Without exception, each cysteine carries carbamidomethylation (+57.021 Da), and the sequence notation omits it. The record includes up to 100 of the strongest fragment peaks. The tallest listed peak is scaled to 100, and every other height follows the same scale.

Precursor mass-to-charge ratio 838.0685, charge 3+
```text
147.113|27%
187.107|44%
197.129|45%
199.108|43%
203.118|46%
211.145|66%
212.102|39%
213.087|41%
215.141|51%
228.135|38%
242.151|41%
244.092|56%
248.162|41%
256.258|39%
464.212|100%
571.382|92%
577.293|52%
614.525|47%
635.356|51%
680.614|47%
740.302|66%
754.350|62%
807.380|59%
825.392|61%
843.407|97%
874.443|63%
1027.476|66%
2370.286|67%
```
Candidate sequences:
1) TPVAACATAVESVDIGYETIMEGK (90%)
Formula: C107H174N26O39S2
Calculated mass: 2511.1873 Da
Precursor error: -1.4 ppm
Backbone bonds with an ion: 7 of 23
From protein: Fatty acid synthase subunit alpha (MMYC01_208575, A0A175W1B6)
Position in protein: 1267-1290
Taxon: Madurella mycetomatis
Precursor neutral mass: 2511.184 Da
Order not shown by the fragments: T1-P2, V3-A9, V10-I15, G16-Y17, E18-T19, M21-G23
What each peak is:
y_1: 147.113
y_2-NH3: 187.107
b_2: 199.108
int VAA: 242.151
y_4: 464.212
y_5: 577.293
b_8-H2O: 754.350
y_7: 807.380
b_9-H2O: 825.392
b_9: 843.407
y_9: 1027.476

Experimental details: The sample is from Madurella mycetomatis. The protease used was trypsin. Tandem mass spectra were obtained on Q Exactive by means of HCD fragmentation.